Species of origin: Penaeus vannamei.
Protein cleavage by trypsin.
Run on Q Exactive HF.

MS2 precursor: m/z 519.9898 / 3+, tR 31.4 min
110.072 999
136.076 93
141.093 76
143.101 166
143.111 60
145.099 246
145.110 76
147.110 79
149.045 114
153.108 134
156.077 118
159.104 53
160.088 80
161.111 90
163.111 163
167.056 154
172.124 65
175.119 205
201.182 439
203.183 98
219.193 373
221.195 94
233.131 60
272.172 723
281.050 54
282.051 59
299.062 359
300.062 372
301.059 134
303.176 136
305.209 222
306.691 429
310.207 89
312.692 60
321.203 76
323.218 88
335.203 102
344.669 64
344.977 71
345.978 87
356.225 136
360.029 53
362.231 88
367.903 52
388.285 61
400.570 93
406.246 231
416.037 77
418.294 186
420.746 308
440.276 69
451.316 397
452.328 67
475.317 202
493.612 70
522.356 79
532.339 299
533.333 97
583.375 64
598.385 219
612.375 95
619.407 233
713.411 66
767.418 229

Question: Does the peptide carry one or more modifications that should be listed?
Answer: Yes: an iTRAQ 8-plex tag on the N-terminus and an iTRAQ 8-plex tag on K9.

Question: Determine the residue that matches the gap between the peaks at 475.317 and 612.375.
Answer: Measured gap 137.058 versus residue mass 137.059: a match to histidine (H).

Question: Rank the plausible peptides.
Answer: [+304.2054]-GIHVEVPAK[+304.2054]
P(correct): 99%

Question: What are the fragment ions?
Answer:
ion	m/z
imm(H)	110.072
tag ion	305.209
b3++	306.691
y3++	310.207
b4++	356.225
b1	362.231
b5++	420.746
y1	451.316
b2	475.317
y2	522.356
b3	612.375
y3	619.407

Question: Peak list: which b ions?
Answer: b1, b2, b3, b4 and b5.

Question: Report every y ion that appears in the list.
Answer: y1, y2 and y3.

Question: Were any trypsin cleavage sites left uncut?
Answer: Count: 0.